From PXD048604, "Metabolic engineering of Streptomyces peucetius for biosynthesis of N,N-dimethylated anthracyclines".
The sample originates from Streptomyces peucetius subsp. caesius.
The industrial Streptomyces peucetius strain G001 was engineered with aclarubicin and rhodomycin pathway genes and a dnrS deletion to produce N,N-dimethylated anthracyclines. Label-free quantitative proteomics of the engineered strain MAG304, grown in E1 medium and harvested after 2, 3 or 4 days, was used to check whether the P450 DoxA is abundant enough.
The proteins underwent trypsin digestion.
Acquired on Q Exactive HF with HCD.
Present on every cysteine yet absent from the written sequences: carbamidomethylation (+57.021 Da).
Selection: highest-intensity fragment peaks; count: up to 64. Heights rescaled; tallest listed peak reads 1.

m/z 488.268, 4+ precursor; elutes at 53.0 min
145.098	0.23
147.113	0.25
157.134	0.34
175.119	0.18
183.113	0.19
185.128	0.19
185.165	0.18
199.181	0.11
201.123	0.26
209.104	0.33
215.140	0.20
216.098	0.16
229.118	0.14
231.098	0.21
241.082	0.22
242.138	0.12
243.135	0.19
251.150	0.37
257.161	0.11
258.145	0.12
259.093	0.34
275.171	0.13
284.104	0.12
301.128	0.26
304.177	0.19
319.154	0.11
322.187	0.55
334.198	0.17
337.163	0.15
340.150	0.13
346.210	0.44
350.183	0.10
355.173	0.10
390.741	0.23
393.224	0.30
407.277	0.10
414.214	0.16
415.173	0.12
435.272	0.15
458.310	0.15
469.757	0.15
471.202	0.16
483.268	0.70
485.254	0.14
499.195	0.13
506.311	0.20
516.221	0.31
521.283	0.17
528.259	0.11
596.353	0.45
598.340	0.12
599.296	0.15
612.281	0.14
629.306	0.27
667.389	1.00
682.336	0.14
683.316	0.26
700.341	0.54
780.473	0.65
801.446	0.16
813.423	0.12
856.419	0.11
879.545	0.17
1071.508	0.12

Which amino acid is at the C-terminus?
K, that is, lysine.

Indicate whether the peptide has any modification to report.
No modification to report.

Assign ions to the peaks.
147.113 [y1+ +K], 275.171 [y2+ +Q], 346.210 [y3+ +A], 483.268 [y4+ +H], 242.138 [y4++], 596.353 [y5+ +L], 667.389 [y6+ +A], 334.198 [y6++], 780.473 [y7+ +L], 390.741 [y7++], 879.545 [y8+ +V], 216.098 [b2+ +TN], 516.221 [b4+ +YH], 629.306 [b5+ +L], 700.341 [b6+ +A], 813.423 [b7+ +I], 1071.508 [b9+ +EE], 257.161 [y2-H2O+], 258.145 [y2-NH3+], 499.195 [b4-NH3+], 612.281 [b5-NH3+], 682.336 [b6-H2O+], 683.316 [b6-NH3+], 157.134 [internal LA-CO], 185.128 [internal LA], 201.123 [internal EV-CO], 209.104 [internal HA], 215.140 [internal IE-CO], 229.118 [internal EV], 231.098 [internal EE-CO], 241.082 [internal EE-H2O], 243.135 [internal IE], 251.150 [internal HL], 259.093 [internal EE], 301.128 [internal YH], 322.187 [internal HLA], 337.163 [internal HAQ], 393.224 [internal ALHA], 414.214 [internal YHL], 415.173 [internal NYH], 435.272 [internal HLAI], 485.254 [internal YHLA], 528.259 [internal NYHL]

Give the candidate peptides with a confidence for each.
TNYHLAIEEVLALHAQK, 99%

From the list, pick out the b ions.
b2, b4, b5, b6, b7 and b9.

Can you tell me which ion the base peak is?
m/z 667.389 = y6+; the last 6 residues (ALHAQK), charge 1+.